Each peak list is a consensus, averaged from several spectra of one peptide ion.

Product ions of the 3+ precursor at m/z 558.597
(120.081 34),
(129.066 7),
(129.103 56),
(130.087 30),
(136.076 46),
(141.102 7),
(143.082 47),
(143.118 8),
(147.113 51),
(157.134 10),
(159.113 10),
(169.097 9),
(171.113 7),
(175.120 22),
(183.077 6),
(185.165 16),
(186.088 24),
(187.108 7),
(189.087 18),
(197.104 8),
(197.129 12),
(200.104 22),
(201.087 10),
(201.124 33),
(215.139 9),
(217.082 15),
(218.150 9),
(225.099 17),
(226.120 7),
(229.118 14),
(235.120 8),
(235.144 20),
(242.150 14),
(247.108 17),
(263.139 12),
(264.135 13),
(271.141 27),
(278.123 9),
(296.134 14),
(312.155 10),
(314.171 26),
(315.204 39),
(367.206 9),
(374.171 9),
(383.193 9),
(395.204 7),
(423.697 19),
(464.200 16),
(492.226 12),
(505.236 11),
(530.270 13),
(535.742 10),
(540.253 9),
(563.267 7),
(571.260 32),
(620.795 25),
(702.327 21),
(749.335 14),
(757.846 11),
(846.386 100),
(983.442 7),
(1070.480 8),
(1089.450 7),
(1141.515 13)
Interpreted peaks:
* 147.11 = y1
* 218.15 = y2
* 315.20 = y3
* 464.20 = y4
* 563.27 = y5
* 749.34 = y7
* 846.39 = y8
* 423.70 = y8^2
* 983.44 = y9
* 492.23 = y9^2
* 1070.48 = y10
* 535.74 = y10^2
* 1141.52 = y11
* 571.26 = y11^2
* 620.80 = y12^2
* 702.33 = y13^2
* 143.08 = b2
* 271.14 = b3
* 129.10 = y1-H2O
* 130.09 = y1-NH3
* 201.12 = y2-NH3
* 757.85 = y14-NH3^2
* 141.10 = int PA-CO
* 143.12 = int VA-CO
* 169.10 = int PA
* 171.11 = int VA
* 197.10 = int SH-CO
* 200.10 = int AQ
* 225.10 = int SH
* 229.12 = int EV
* 235.12 = int HP
* 235.14 = int YV-CO
* 263.14 = int YV
* 278.12 = int ASH-H2O
* 296.13 = int ASH
* 383.19 = int PGEV
* 395.20 = int VASH
* 136.08 = imm(Y)
Top candidate: AAQYVASHPGEVC(+45.99)PAK
Est. probability: 99%
Mods: methylthio (MMTS) blocking on C13 | Elemental formula: C72H112N20O22S2 | Protein's organism: Escherichia coli

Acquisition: Taxon: Escherichia coli. Dissociation method: HCD.